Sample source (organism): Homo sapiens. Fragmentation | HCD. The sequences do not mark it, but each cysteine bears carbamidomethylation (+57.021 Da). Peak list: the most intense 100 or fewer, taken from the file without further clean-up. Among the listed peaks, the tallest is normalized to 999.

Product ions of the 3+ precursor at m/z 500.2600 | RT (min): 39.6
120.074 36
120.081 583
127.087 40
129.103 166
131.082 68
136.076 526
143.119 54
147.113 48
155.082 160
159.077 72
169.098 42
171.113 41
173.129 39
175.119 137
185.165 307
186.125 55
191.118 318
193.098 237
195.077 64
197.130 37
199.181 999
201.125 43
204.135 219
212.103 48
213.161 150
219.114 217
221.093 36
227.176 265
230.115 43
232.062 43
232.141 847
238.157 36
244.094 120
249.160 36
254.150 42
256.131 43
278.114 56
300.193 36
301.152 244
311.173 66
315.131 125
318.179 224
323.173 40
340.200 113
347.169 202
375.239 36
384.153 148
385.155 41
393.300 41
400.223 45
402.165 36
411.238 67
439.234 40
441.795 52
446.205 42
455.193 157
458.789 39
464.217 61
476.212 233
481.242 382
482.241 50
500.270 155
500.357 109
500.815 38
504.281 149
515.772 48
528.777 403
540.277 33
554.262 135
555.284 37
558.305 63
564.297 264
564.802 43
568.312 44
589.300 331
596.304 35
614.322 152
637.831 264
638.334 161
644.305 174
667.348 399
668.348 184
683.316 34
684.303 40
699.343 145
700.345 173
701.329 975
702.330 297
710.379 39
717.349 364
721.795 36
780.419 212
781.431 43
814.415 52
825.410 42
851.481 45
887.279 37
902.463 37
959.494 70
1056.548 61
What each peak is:
* 147.113 = y1
* 204.135 = y2
* 318.179 = y3
* 481.242 = y4
* 644.305 = y5
* 701.329 = y6
* 814.415 = y7
* 700.345 = y14^2
* 213.161 = b2
* 300.193 = b3
* 614.322 = b7
* 129.103 = y1-H2O
* 186.125 = y2-H2O
* 301.152 = y3-NH3
* 464.217 = y4-NH3
* 684.303 = y6-NH3
* 596.304 = b7-H2O
* 667.348 = b8-H2O
* 185.165 = a2
* 212.103 = int(SAA-H2O)
* 230.115 = int(SAA)
* 244.094 = int(AGD)
* 315.131 = int(AAGD)
* 136.076 = Imm-Y
* 482.241 = y4 iso1
* 668.348 = b8-H2O iso1
* 702.330 = y6 iso1
First choice: VLSAAGDALGYYNGK - confident, 99%
Modified residues: none; Formula: C67H103N17O22; Monoisotopic mass: 1497.7464 Da; Precursor error: +7.9 ppm; Share of listed intensity explained: 36%; Bonds covered: 11 of 14; Precursor neutral mass: 1497.758 Da